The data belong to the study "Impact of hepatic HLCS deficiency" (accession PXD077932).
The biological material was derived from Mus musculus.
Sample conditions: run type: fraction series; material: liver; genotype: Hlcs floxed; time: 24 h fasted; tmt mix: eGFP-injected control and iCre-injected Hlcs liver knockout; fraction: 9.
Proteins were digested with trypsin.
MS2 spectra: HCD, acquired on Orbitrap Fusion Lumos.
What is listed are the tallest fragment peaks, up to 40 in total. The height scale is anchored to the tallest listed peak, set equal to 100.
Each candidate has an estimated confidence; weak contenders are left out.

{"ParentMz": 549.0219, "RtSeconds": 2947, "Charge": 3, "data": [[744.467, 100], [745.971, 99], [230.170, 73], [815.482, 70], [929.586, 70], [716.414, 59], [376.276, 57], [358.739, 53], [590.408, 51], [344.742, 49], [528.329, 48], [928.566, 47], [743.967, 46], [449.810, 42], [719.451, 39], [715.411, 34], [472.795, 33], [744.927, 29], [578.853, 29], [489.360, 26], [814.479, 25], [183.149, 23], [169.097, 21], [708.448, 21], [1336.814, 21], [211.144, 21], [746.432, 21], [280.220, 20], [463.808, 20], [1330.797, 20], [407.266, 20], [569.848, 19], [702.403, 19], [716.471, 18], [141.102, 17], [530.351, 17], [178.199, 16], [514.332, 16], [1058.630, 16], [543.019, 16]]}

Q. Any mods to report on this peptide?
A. Affirmative: a TMT 6/10/11-plex tag on the N-terminus, a TMT 6/10/11-plex tag on K1 and a TMT 6/10/11-plex tag on K8.

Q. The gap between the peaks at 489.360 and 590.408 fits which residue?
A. gap=101.048; residue=threonine (T); residue mass=101.048

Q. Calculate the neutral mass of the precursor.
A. It comes to 1644.044 Da, via (m/z − 1.00728) × 3.

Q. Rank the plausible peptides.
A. [TMT6plex]-K[TMT6plex]EPLETLK[TMT6plex] - very high, 99%

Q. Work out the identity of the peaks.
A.
tag ion 230.170
b2(2+) 358.739
y1 376.276
b3(2+) 407.266
b4(2+) 463.808
y2 489.360
b5(2+) 528.329
precursor-18(3+) 543.019
b6-18(2+) 569.848
b6(2+) 578.853
y3 590.408
b2 716.471
y4 719.451
y6 929.586
y7 1058.630

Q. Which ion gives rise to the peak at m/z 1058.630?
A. Identity of m/z 1058.630: y7 - the last 7 residues (EPLETLK), charge 1+.

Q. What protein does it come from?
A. Mitochondrial amidoxime-reducing component 1 (Mtarc1, Q9CW42), residues 291 to 298 (shared; other genes: 1).